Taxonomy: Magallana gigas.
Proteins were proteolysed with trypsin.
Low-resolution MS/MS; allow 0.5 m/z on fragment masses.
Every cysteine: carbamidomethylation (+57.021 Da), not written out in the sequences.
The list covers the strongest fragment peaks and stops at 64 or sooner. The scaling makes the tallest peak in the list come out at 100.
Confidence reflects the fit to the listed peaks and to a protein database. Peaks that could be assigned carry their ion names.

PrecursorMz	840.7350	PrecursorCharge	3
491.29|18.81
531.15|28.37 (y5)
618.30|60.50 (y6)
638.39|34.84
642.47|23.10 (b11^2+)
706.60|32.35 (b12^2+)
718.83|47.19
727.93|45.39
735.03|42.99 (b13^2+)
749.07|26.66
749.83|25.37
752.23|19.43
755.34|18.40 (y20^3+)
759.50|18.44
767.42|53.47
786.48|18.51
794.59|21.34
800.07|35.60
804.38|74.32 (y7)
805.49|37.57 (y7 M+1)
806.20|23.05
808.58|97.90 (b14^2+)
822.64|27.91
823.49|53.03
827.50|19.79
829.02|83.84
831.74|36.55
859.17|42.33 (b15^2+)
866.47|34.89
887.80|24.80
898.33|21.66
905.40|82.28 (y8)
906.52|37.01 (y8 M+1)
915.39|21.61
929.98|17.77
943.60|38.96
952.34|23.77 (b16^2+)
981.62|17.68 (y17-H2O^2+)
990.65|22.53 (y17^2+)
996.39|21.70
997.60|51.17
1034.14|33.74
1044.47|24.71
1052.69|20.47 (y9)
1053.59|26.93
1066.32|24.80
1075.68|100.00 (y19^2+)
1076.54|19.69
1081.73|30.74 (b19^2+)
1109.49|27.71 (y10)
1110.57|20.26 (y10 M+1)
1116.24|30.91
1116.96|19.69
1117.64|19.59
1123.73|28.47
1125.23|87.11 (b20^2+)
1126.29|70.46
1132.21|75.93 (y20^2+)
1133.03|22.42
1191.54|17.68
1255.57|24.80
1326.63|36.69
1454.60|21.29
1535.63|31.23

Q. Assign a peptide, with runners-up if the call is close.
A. AWIGLNDRDLEQGFTWSDGSPR, probability 99%

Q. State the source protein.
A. Macrophage mannose receptor 1 (A0A8W8K803), residues 1092 to 1113.